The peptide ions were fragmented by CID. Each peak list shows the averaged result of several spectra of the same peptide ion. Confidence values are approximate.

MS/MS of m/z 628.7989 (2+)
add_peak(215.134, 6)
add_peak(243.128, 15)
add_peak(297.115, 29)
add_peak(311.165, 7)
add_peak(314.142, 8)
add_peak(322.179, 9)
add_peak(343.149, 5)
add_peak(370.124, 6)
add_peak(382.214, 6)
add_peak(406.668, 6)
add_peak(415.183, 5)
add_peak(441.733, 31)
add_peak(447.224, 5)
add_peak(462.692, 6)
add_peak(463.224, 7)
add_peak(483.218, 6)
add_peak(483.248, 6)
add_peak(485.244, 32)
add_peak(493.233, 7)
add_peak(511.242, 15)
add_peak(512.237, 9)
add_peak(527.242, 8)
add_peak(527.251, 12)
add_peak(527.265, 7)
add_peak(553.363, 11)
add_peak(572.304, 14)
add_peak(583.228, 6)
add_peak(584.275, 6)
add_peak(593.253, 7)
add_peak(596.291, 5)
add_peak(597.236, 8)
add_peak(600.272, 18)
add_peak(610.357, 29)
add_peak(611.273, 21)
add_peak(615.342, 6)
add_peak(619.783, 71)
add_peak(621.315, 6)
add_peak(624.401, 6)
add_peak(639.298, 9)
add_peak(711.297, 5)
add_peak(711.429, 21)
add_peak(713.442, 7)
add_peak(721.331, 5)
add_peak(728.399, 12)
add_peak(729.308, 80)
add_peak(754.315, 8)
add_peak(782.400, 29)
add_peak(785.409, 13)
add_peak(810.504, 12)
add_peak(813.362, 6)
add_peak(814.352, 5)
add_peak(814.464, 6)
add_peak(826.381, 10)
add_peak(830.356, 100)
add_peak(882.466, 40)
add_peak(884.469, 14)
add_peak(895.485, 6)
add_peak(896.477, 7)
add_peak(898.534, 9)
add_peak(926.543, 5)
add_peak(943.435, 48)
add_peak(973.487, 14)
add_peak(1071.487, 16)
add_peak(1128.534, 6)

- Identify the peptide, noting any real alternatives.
  QGQLTEDYFR
Assignment confidence: very strong
Not ruled out: none close

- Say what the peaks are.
  215.134 is int. LT | 297.115 is b_3-17 | 314.142 is b_3 | 322.179 is y_2 | 406.668 is y_6-18(2+) | 463.224 is y_7-18(2+) | 485.244 is y_3 | 511.242 is b_5-17 | 512.237 is b_5-17 isotope | 527.251 is y_8-18(2+) | 600.272 is y_4 | 619.783 is prec-18(2+) | 639.298 is b_6-18 | 711.297 is y_5-18 | 729.308 is y_5 | 754.315 is b_7-18 | 830.356 is y_6 | 943.435 is y_7 | 1071.487 is y_8 | 1128.534 is y_9

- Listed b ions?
  b3.

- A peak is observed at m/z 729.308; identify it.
  The peak at m/z 729.308 is y_5: the last 5 residues (EDYFR), charge 1+.

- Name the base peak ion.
  m/z 830.356, ion y_6, the last 6 residues (TEDYFR), charge 1+.